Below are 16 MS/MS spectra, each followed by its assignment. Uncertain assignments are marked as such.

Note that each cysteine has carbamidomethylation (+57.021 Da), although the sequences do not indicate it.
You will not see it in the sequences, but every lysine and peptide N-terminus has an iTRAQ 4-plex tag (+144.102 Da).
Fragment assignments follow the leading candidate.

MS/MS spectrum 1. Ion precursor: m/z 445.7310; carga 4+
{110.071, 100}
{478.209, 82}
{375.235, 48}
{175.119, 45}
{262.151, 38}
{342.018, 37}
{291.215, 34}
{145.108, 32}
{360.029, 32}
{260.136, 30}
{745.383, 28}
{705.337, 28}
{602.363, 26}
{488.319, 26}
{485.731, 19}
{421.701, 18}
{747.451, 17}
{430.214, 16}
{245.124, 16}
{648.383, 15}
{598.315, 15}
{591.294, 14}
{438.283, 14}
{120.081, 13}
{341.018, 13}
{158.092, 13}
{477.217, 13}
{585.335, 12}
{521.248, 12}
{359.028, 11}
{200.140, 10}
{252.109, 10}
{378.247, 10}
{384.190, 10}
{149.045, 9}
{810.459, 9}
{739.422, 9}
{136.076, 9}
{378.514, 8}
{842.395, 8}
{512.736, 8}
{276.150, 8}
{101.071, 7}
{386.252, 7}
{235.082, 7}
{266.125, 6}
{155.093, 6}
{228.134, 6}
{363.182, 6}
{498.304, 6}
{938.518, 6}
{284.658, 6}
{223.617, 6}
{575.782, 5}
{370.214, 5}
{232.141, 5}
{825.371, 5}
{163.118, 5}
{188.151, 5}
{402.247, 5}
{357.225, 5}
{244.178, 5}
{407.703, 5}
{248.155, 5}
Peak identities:
101.071  imm. Q
110.071  imm. H
145.108  cleaved tag
158.092  y1-NH3
175.119  y1
200.140  int(LN-CO)
228.134  int(LN)
245.124  y2-NH3
248.155  a1
252.109  int(NH)
262.151  y2
266.125  int(HQ)
276.150  b1
357.225  y3-H2O
363.182  b2
370.214  y6^2
375.235  y3
421.701  b6^2
477.217  b7-NH3^2
478.209  b3
485.731  b7^2
488.319  y4
512.736  b8-NH3^2
521.248  b8^2
585.335  y5-NH3
591.294  b4
602.363  y5
705.337  b5
739.422  y6
810.459  y7
825.371  b6-NH3
842.395  b6
938.518  y8
Best match: MSDLNHQAHNLLSR
P(correct): 0.99
Cleavages seen: 13 of 13 | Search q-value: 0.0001 | Precursor neutral mass: 1778.895 Da

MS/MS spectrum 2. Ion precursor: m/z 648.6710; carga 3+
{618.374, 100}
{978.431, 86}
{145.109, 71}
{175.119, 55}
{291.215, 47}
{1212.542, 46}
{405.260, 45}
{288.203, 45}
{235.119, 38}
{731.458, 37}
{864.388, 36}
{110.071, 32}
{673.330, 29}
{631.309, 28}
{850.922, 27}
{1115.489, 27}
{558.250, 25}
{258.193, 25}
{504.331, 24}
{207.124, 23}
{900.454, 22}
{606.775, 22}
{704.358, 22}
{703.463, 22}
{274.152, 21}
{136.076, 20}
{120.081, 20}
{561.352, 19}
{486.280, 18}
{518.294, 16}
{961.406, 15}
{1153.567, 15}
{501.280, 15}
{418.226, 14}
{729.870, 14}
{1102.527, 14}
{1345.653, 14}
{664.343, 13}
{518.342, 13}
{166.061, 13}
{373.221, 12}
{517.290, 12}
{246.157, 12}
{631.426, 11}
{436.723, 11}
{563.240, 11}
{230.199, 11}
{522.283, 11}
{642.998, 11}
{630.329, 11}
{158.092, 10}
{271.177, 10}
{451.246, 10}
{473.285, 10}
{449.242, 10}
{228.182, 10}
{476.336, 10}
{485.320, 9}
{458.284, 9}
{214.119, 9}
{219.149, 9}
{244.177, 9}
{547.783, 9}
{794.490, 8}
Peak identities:
110.071  imm. H
120.081  imm. F
145.109  cleaved tag
158.092  y1-NH3
175.119  y1
207.124  int(PH-CO)
214.119  int(VGG)
230.199  a1
235.119  int(PH)
258.193  b1
271.177  y2-NH3
288.203  y2
405.260  b2
476.336  a3
504.331  b3
518.294  y4
558.250  y9^2
561.352  b4
606.775  y10^2
618.374  b5
703.463  a6
704.358  y6
731.458  b6
864.388  y7
961.406  y8-NH3
978.431  y8
1115.489  y9
1212.542  y10
Best match: IFVGGIPHNCGETELR picked at isotope +1
P(correct): 0.90
Cleavages seen: 13 of 15 | Precursor neutral mass: 1942.991 Da (M+1 peak)

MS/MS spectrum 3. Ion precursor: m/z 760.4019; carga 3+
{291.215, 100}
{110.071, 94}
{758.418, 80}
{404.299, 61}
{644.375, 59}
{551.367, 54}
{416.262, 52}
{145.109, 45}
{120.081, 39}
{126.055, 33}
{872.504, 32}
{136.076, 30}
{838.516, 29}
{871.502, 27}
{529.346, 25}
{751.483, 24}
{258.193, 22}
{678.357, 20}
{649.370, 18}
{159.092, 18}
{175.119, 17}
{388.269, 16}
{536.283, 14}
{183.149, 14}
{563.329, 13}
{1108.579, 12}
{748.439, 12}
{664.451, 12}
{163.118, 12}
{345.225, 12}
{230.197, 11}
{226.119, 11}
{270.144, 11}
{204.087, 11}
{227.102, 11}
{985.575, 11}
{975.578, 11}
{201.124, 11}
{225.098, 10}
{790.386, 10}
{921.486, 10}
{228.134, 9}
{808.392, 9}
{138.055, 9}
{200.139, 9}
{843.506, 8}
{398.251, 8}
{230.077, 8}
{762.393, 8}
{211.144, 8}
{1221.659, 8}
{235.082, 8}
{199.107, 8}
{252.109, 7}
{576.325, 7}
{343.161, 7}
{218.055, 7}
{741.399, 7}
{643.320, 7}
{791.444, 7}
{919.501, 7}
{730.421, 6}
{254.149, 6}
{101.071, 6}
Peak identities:
101.071  imm. Q
110.071  imm. H
120.081  imm. F
136.076  imm. Y
145.109  cleaved tag
175.119  y1
563.329  y4
643.320  b5-H2O
678.357  y5
790.386  b6-H2O
808.392  b6
921.486  b7
1108.579  y9
1221.659  y10
Best match: EAQTSFLHLGYLPN[Deamidated]QLFR
P(correct): 0.65
Precursor neutral mass: 2278.184 Da

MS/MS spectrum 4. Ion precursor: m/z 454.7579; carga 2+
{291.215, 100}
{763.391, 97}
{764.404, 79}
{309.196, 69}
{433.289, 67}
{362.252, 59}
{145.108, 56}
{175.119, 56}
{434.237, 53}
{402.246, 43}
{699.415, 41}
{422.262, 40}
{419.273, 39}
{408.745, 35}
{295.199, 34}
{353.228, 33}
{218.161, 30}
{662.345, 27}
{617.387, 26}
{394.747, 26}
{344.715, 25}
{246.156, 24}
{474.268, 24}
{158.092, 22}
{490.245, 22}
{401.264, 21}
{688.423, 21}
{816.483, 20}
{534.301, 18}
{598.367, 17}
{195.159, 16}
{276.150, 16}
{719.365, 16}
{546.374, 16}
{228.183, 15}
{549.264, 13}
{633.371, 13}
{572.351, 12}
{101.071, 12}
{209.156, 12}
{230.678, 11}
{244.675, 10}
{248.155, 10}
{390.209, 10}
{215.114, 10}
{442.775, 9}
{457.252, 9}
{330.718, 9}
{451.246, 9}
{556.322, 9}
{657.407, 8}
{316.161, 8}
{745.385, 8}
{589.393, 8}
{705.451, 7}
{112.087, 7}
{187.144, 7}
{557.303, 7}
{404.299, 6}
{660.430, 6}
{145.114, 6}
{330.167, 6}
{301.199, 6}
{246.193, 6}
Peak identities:
112.087  imm. R-NH3
145.108  cleaved tag
158.092  y1-NH3
175.119  y1
215.114  y2-NH3
218.161  a1
246.156  b1
316.161  y3-NH3
434.237  y4
474.268  b3
549.264  y5
557.303  b4-H2O
662.345  y6
Best match: TLDTTGR picked at isotope +1
P(correct): 0.90
Cleavages seen: 4 of 6 | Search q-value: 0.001 | Precursor neutral mass: 907.501 Da (M+1 peak)

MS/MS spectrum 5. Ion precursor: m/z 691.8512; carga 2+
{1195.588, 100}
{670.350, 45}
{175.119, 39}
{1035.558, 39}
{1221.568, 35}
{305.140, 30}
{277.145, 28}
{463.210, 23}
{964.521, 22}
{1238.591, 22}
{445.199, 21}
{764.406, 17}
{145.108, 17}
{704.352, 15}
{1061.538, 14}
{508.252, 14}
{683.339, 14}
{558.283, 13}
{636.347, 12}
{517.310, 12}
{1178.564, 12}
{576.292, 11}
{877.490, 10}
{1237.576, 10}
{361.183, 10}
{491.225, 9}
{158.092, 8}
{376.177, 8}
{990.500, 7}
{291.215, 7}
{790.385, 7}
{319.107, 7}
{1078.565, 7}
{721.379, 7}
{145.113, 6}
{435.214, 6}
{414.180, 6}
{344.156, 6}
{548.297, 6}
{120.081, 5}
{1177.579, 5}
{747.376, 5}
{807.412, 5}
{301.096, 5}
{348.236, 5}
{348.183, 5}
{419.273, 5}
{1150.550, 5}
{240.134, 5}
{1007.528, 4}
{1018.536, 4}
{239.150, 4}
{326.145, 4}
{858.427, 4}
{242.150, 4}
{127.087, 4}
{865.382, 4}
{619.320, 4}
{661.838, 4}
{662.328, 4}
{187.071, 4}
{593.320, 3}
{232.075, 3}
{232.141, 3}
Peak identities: -
Best match: no peptide assigned
Precursor neutral mass: 1381.688 Da

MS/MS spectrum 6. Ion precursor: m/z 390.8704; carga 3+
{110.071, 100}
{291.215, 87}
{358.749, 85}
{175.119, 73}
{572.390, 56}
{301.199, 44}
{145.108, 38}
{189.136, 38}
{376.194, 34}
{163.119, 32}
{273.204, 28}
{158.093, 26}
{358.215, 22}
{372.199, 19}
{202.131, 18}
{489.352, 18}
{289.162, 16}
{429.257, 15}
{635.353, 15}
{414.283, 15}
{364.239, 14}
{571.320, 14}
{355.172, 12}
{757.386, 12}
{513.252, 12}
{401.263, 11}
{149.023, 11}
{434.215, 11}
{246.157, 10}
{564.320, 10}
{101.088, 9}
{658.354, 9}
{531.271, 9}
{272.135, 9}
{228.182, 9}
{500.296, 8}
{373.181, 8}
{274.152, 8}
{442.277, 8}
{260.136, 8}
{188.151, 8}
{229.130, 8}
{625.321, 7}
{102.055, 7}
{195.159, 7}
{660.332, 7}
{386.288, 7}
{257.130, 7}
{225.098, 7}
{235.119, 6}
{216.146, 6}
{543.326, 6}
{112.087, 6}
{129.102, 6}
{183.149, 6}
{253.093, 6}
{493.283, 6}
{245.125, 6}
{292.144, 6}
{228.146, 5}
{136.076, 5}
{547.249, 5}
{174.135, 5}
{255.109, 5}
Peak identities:
102.055  imm. E
110.071  imm. H
112.087  imm. R-NH3
145.108  cleaved tag
158.093  y1-NH3
174.135  a1
175.119  y1
202.131  b1
257.130  y4^2
272.135  y2-NH3
273.204  a2
289.162  y2
301.199  b2
376.194  y3
386.288  a3
414.283  b3
513.252  y4
543.326  b4
658.354  b5
Best match: GVIEDHSNR
P(correct): 0.99
Cleavages seen: 8 of 8 | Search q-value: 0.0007 | Precursor neutral mass: 1169.589 Da

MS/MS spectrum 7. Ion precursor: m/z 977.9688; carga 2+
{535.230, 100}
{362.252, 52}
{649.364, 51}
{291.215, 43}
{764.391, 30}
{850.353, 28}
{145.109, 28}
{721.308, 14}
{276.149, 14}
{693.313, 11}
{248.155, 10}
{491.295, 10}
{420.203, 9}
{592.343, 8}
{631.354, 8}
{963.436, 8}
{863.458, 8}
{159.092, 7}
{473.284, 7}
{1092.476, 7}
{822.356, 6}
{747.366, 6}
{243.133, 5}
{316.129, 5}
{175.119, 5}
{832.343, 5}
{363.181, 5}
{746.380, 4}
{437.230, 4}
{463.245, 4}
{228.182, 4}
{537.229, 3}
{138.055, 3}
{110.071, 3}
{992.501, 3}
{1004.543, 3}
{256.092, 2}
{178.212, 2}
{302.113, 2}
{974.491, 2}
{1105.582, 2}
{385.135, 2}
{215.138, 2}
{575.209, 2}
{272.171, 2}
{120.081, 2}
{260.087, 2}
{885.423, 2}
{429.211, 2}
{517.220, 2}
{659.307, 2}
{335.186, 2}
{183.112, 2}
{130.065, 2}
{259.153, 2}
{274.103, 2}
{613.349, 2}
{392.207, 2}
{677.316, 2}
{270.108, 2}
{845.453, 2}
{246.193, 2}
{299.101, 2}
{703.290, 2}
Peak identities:
145.109  cleaved tag
159.092  imm. W
215.138  int(EL-CO)
243.133  int(EL)
248.155  a1
256.092  int(N[Deamidated]GT-H2O)
260.087  int(SGD)
274.103  int(N[Deamidated]GT)
276.149  b1
291.215  y1
302.113  int(DW)
316.129  int(WE)
335.186  a2
362.252  y2
363.181  b2
392.207  a3
420.203  b3
429.211  int(WEL)
473.284  y3-H2O
491.295  y3
517.220  b4-H2O
535.230  b4
592.343  y4
631.354  y5-H2O
649.364  y5
693.313  a5
721.308  b5
746.380  y6-H2O
747.366  y6-NH3
764.391  y6
822.356  a6
832.343  b6-H2O
845.453  y7-H2O
850.353  b6
863.458  y7
963.436  b7
974.491  y8-H2O
992.501  y8
1092.476  b8
1105.582  y9
Best match: MSGDWELEVN[Deamidated]GTEAK
P(correct): 0.99
Cleavages seen: 14 of 14 | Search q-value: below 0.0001 | Precursor neutral mass: 1953.923 Da

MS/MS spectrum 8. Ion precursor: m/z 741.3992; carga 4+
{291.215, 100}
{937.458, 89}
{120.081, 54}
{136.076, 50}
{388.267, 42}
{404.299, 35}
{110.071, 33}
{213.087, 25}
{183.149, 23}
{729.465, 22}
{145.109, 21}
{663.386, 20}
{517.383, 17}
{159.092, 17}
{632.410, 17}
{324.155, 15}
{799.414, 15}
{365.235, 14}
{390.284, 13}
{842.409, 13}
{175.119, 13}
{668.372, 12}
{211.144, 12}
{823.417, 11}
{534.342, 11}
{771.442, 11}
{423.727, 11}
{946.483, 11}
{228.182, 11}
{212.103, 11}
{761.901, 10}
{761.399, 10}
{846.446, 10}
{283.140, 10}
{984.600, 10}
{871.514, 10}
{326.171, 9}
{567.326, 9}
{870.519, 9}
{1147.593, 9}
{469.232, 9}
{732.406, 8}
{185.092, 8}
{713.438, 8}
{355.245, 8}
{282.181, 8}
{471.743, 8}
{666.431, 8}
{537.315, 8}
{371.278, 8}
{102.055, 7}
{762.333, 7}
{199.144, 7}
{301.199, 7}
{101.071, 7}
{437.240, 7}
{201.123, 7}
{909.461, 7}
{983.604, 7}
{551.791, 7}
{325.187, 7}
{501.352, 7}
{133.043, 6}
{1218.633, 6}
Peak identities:
101.071  imm. Q
102.055  imm. E
110.071  imm. H
120.081  imm. F
133.043  imm. C(cam)
145.109  cleaved tag
291.215  y1
324.155  int(PPE)
326.171  int(LPD)
355.245  b2
365.235  y5^2
404.299  y2
437.240  int(IPPE)
517.383  y3
567.326  b4
632.410  y4
668.372  b5
729.465  y5
799.414  b6
842.409  b13^2
946.483  b7
Best match: PLPDTMFCAQQIHIPPELPDILK picked at isotope +1
P(correct): 0.98
Cleavages seen: 11 of 22 | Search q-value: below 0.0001 | Precursor neutral mass: 2961.568 Da (M+1 peak)

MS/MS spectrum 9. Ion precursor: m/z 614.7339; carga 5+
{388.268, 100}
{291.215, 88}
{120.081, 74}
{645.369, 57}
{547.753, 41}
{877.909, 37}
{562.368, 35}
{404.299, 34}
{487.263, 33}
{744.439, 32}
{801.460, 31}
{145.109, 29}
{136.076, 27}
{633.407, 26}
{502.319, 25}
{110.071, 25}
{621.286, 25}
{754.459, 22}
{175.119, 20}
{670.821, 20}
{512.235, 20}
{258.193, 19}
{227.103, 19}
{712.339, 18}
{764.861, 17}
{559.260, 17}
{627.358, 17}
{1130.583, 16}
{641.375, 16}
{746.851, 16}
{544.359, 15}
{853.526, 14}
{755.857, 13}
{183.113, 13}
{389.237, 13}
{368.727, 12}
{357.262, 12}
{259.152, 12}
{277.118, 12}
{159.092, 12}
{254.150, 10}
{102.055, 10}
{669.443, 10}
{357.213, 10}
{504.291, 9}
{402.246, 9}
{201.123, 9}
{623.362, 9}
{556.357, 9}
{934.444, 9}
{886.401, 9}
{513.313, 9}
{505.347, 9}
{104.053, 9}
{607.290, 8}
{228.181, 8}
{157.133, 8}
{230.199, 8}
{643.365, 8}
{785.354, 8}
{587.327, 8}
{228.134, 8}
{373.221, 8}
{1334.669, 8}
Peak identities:
102.055  imm. E
110.071  imm. H
120.081  imm. F
145.109  cleaved tag
183.113  int(VT-H2O)
201.123  int(VT)
227.103  int(PE)
259.152  b1
291.215  y1
357.213  int(TALA)
404.299  y2
505.347  y3
512.235  b8^2
544.359  y4-H2O
547.753  b9^2
559.260  b4
562.368  y4
621.286  b10^2
633.407  y5
670.821  b11^2
712.339  b12-H2O^2
755.857  b13-H2O^2
764.861  b13^2
785.354  b6
877.909  b15^2
886.401  b7
934.444  b16^2
Best match: NDANPETHAFVTSPEIVTALAIAGTLK picked at isotope +1
P(correct): 0.99
Cleavages seen: 16 of 26 | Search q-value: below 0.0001 | Precursor neutral mass: 3068.633 Da (M+1 peak)

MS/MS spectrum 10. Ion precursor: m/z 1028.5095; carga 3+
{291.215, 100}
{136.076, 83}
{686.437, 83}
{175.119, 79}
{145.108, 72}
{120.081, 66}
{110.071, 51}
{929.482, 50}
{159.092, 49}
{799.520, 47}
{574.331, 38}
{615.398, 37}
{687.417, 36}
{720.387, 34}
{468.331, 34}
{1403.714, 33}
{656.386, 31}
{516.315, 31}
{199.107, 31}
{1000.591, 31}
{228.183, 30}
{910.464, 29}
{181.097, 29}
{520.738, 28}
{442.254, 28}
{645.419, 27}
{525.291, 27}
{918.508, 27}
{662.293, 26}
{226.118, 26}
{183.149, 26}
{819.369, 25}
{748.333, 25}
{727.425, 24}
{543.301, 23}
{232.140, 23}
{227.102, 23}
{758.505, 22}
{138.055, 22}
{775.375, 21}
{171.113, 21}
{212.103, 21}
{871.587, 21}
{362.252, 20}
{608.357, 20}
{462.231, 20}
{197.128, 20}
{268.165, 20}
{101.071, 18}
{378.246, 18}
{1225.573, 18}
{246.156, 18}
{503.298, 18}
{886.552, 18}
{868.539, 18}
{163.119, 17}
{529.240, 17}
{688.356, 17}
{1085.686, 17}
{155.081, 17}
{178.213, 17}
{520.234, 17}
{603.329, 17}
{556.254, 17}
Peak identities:
101.071  imm. Q
120.081  imm. F
136.076  imm. Y
145.108  cleaved tag
175.119  y1
181.097  y3^2
232.140  y2
462.231  y4
468.331  b3
615.398  b4
686.437  b5
799.520  b6
868.539  b7-H2O
886.552  b7
910.464  y8
1000.591  b8
1225.573  y11
Best match: PIIFALSNPTAQAECTAEDAYTLTEGR
P(correct): 0.90
Cleavages seen: 12 of 26 | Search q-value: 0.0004 | Precursor neutral mass: 3082.507 Da

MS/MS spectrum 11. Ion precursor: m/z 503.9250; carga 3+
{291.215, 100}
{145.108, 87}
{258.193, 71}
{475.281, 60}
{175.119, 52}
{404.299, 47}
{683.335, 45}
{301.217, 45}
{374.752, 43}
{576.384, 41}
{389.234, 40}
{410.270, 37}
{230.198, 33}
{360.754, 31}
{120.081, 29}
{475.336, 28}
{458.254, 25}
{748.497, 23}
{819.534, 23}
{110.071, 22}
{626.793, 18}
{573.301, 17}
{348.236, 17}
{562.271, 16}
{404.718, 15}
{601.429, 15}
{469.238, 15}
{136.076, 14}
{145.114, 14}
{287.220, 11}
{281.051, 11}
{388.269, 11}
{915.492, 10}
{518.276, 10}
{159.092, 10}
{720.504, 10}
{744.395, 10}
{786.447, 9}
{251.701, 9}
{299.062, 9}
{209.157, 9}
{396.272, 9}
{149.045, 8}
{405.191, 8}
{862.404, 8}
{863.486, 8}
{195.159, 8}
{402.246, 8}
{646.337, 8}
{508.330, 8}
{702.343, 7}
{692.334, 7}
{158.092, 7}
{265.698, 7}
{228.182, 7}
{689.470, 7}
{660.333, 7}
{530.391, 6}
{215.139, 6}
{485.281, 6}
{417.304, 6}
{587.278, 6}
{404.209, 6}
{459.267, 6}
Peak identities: -
Best match: no reliable match
Precursor neutral mass: 1508.753 Da

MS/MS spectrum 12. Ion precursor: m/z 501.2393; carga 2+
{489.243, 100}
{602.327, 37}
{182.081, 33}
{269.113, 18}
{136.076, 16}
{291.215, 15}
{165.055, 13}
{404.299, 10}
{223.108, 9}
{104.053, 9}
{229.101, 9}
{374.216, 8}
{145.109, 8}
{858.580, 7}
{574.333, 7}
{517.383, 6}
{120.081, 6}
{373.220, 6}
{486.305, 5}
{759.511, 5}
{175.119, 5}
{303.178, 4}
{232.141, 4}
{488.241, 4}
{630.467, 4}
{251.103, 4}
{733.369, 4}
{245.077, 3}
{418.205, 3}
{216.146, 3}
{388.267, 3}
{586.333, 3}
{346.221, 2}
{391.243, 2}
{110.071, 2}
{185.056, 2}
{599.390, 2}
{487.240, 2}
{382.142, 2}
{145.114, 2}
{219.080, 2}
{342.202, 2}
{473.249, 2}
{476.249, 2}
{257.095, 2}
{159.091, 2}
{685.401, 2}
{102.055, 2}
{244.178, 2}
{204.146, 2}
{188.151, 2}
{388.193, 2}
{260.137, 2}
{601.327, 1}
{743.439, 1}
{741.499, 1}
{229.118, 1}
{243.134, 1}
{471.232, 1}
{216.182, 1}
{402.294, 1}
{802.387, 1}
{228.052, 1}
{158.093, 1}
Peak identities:
104.053  imm. M
136.076  imm. Y
145.109  cleaved tag
182.081  y1
188.151  a1
216.146  b1
219.080  int(MS)
229.118  int(DL)
251.103  y2-H2O
269.113  y2
303.178  b2
346.221  a3
374.216  b3
382.142  y3-H2O
471.232  b4-H2O
489.243  b4
574.333  a5
602.327  b5
733.369  b6
802.387  b7-H2O
Best match: ASADLMSY
P(correct): 0.99
Cleavages seen: 7 of 7 | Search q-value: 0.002 | Precursor neutral mass: 1000.464 Da

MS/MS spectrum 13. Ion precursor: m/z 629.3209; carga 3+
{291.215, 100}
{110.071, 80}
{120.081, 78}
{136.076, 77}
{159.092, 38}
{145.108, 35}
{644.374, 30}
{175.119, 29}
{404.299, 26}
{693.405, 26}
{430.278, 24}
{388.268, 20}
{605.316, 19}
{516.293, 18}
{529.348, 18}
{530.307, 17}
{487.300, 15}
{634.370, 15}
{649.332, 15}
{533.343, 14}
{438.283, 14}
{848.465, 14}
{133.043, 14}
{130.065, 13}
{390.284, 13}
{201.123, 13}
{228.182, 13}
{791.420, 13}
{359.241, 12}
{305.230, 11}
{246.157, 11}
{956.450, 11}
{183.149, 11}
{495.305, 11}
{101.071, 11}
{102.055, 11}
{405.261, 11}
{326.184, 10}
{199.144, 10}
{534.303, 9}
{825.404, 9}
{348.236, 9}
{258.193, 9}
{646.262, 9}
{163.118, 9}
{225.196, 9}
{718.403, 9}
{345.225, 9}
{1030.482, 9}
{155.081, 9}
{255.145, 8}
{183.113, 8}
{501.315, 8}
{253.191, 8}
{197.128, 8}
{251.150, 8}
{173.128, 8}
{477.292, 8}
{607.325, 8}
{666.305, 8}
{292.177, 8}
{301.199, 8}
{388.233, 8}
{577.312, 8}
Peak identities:
101.071  imm. Q
110.071  imm. H
120.081  imm. F
145.108  cleaved tag
175.119  y1
258.193  b1
345.225  y3
516.293  b4
791.420  b6
825.404  y7
956.450  y8
Best match: IGSNFQHMMMFAGLR picked at isotope +2
P(correct): 0.45
Other possibilities: FPTDLPGTDEHQRAR picked at isotope +2 (0.05)
Another sequence also explains some of the peaks.
Precursor neutral mass: 1884.941 Da (M+2 peak)

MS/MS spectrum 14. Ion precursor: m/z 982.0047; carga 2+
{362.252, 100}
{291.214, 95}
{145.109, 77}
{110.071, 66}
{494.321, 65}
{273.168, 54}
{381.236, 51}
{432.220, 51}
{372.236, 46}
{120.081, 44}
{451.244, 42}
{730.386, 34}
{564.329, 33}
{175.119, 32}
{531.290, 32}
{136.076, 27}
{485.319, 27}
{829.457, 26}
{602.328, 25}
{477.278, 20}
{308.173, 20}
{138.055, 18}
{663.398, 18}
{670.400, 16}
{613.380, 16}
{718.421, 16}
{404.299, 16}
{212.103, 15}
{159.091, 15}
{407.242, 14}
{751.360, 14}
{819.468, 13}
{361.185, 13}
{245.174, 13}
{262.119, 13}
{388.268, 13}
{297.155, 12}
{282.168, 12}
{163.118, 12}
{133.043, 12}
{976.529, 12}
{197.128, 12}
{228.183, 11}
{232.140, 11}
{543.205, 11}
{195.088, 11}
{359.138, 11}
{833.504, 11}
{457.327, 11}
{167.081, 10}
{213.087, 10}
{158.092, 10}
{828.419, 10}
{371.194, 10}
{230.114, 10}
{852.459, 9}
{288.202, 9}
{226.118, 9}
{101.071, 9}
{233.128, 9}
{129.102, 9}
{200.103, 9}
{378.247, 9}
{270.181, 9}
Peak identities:
101.071  imm. Q
110.071  imm. H
120.081  imm. F
145.109  cleaved tag
232.140  b1
361.185  b2
371.194  int(EAVA)
432.220  b3
531.290  b4
602.328  b5
730.386  b6
751.360  y7
829.457  b7
976.529  b8
Best match: SEAVAQVFVHGESLQAF
P(correct): 0.99
Cleavages seen: 9 of 16 | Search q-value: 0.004 | Precursor neutral mass: 1961.995 Da

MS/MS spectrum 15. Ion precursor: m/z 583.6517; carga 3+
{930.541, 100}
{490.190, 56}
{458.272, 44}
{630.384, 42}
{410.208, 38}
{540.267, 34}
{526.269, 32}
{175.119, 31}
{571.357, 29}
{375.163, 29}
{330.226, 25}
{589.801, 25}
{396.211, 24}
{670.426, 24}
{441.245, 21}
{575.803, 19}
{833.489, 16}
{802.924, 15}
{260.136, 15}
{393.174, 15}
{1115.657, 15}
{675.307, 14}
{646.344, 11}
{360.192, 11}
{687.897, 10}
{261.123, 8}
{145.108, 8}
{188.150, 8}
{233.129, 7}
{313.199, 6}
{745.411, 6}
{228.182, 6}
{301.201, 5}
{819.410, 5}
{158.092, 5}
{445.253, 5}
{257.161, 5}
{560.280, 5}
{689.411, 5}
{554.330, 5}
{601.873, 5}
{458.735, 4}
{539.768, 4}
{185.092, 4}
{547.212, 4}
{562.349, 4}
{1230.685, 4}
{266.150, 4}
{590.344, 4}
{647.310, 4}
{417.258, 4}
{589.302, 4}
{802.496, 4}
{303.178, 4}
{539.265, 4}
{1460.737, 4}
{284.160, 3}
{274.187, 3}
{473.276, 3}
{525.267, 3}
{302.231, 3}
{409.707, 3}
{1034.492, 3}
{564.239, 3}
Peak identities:
145.108  cleaved tag
158.092  y1-NH3
175.119  y1
185.092  int(PS)
233.129  int(PY-CO)
257.161  y2-NH3
260.136  b1
261.123  int(PY)
266.150  int(PSV-H2O)
274.187  y2
284.160  int(PSV)
302.231  int(GK-CO)
330.226  int(GK)
360.192  int(PYV)
375.163  b2
410.208  b5^2
441.245  y4-NH3
445.253  int(N[Deamidated]GK)
458.272  y4
458.735  b6^2
473.276  int(PYVL)
490.190  b3
540.267  b7^2
547.212  b4
554.330  y5-NH3
560.280  int(DN[Deamidated]GK)
571.357  y5
589.801  b8^2
590.344  int(GKPY)
601.873  y9^2
630.384  y10^2
646.344  b9^2
670.426  y6
687.897  y11^2
745.411  y12^2
819.410  b5
833.489  y7
930.541  y8
Best match: DDN[Deamidated]GKPYVLPSVR
P(correct): 0.99
Cleavages seen: 11 of 12 | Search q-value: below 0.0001 | Precursor neutral mass: 1747.933 Da

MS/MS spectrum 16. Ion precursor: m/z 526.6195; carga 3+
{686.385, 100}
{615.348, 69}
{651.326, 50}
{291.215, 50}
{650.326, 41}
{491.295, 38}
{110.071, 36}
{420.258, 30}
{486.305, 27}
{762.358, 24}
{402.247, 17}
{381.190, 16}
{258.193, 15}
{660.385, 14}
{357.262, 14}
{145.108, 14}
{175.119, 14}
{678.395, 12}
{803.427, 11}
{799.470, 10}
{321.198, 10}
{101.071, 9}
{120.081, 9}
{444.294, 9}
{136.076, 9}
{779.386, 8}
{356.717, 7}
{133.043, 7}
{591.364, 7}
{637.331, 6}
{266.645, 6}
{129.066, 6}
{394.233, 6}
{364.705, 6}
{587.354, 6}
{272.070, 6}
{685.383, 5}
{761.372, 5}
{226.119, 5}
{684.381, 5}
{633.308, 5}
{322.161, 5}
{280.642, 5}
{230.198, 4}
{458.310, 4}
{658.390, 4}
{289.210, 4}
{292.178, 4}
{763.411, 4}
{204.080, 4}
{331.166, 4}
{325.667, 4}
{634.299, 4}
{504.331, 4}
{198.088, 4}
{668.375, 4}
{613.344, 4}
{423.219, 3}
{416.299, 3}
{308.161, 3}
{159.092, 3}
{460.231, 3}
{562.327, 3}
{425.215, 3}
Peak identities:
101.071  imm. Q
133.043  imm. C(cam)
145.108  cleaved tag
230.198  a1
258.193  b1
291.215  y1
357.262  b2
381.190  y5-H2O^2
402.247  y2-H2O
420.258  y2
458.310  a3
486.305  b3
491.295  y3
587.354  a4
615.348  b4
634.299  y4-NH3
651.326  y4
658.390  a5
668.375  b5-H2O
686.385  b5
761.372  y5-H2O
762.358  y5-NH3
779.386  y5
799.470  b6
Best match: LVEEAIQCAEK
P(correct): 0.90
Cleavages seen: 10 of 10 | Precursor neutral mass: 1576.837 Da

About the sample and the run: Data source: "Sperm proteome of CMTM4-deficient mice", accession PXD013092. The biological material was derived from Mus musculus. Sample conditions: material: sperm; itraq mix: Cmtm4 knockout and wild type. Proteolysis: trypsin. Instrument for these spectra: Q Exactive.